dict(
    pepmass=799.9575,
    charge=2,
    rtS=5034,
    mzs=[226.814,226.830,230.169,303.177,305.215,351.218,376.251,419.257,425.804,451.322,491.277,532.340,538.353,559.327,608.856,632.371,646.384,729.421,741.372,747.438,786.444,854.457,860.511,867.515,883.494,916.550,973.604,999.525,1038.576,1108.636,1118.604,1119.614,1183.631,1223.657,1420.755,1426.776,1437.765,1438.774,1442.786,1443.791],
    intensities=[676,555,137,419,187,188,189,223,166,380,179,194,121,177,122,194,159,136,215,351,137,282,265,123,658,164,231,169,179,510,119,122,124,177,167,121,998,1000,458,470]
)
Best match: [TMTpro]-ADSYILAVVTSR
Confidence in the match: very high, 99%
Elemental formula: C65[13C]7H120N16[15N]2O22 | Error: +0.3 ppm | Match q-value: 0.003 | Source protein: Uncharacterized protein (Bd2876, Q6MJA5) | Residues: 210-221 | Precursor neutral mass: 1597.900 Da
Annotated peaks: y10 (1108.636), b5 (854.457), b4 (741.372), y6 (632.371), b1 (376.251), intact tag (305.215), b2 (491.277), b7 (1038.576), y11 (1223.657)

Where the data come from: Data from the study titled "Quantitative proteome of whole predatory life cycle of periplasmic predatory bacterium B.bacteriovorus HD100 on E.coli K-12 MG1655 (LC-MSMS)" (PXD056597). Sampled organism(s): Bdellovibrio bacteriovorus HD100. Recorded for this sample: strain: HD100 and K-12 MG1655; material: cell pellet; genotype: wild type; medium: Ca/HEPES buffer. The protease here was trypsin. Mass spectrometer used: Orbitrap Fusion Lumos.